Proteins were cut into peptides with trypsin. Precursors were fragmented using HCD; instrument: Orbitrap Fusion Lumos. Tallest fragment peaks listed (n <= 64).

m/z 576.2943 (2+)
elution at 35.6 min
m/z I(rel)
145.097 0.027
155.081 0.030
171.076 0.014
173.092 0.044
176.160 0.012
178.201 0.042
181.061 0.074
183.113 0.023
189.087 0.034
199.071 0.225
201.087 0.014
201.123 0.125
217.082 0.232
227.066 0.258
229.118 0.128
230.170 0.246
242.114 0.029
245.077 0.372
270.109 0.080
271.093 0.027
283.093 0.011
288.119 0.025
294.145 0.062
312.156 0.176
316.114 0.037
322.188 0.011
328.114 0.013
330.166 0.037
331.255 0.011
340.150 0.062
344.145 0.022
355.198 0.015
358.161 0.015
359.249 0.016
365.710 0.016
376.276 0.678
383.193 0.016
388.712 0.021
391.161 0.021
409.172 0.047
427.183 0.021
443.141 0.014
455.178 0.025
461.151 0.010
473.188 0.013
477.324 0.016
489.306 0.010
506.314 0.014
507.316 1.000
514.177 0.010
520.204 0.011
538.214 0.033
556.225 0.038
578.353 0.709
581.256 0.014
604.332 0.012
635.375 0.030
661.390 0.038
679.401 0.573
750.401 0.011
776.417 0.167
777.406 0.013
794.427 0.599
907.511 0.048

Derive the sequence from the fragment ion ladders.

The uncharged mass of the precursor at m/z 576.2943 (2+) is 1150.574 Da.

y ladder (C-terminus first), start = water + proton (19.018):
y1 376.276: +357.258 = K(+229.16)
y2 507.316: +131.040 = M
y3 578.353: +71.037 = A
y4 679.401: +101.048 = T
y5 794.427: +115.026 = D
y6 907.511: +113.084 = L/I
Taking the last y ion from MH+ leaves 244.07 = a gap consistent with D + E, or M(+15.99) + P

b ladder (N-terminus first), start = proton (1.007):
b2 245.077: +244.070 = a gap consistent with D + E, or M(+15.99) + P
b3 358.161: +113.084 = L/I
b4 473.188: +115.027 = D

These singly charged ions give only part of the sequence: {244.070}LDTAMK(tmt). Any L could be I.

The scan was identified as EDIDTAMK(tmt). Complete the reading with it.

The gap of 244.070 is ED, calculated 244.070.
Calculated mass 1150.574 Da; observed 1150.574 Da.

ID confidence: almost certain
Assignments:
376.276 → y1
507.316 → y2
578.353 → y3
679.401 → y4
794.427 → y5
907.511 → y6
245.077 → b2
358.161 → b3
473.188 → b4
359.249 → y1-NH3
489.306 → y2-H2O
661.390 → y4-H2O
776.417 → y5-H2O
777.406 → y5-NH3
388.712 → y5-H2O++
227.066 → b2-H2O
340.150 → b3-H2O
455.178 → b4-H2O
556.225 → b5-H2O
217.082 → a2
330.166 → a3
145.097 → TA-CO internal
155.081 → TA-H2O internal
173.092 → TA internal
201.123 → DI-CO internal
229.118 → DI internal
270.109 → DTA-H2O internal
288.119 → DTA internal
344.145 → DID internal
230.170 → tag ion